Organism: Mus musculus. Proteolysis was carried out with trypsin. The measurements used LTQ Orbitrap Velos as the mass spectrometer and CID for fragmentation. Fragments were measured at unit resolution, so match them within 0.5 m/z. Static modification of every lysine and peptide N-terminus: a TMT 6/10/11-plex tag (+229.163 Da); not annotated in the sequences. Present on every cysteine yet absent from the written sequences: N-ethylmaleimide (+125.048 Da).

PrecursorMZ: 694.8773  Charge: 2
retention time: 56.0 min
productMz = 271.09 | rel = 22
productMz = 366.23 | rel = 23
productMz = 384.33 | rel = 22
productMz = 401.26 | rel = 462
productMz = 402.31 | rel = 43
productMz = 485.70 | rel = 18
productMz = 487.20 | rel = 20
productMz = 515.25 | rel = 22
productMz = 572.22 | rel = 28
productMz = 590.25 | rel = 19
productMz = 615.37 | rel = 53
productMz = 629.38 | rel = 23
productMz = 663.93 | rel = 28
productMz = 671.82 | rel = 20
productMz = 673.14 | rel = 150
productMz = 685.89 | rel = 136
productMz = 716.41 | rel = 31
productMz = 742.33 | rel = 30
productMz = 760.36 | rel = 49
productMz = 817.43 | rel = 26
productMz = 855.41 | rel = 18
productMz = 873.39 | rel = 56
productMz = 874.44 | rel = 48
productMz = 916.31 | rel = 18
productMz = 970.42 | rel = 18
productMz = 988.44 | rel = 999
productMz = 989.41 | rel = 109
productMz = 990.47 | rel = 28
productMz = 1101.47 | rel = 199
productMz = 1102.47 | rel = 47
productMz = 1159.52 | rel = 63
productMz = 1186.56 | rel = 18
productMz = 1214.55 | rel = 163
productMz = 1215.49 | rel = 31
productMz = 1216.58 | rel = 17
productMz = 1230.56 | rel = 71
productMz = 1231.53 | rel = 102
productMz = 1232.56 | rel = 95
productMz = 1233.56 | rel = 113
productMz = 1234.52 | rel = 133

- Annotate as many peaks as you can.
  y3 (401.26) | y5 (629.38) | y6 (716.41) | y7 (817.43) | b2 (515.25) | b3 (572.22) | b4 (673.14) | b5 (760.36) | b6 (873.39) | b7 (988.44) | b8 (1101.47) | b9 (1214.55) | y2-NH3 (271.09) | y3-NH3 (384.33) | b5-H2O (742.33) | b6-H2O (855.41) | b7-H2O (970.42) | a2 (487.20) | prec-H2O 2+ (685.89) | y3 isotope (402.31) | b7 isotope (989.41) | b9 isotope (1215.49)

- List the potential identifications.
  {"GCGTSLDLLR": "99%"}

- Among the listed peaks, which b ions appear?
  b2, b3, b4, b5, b6, b7, b8 and b9.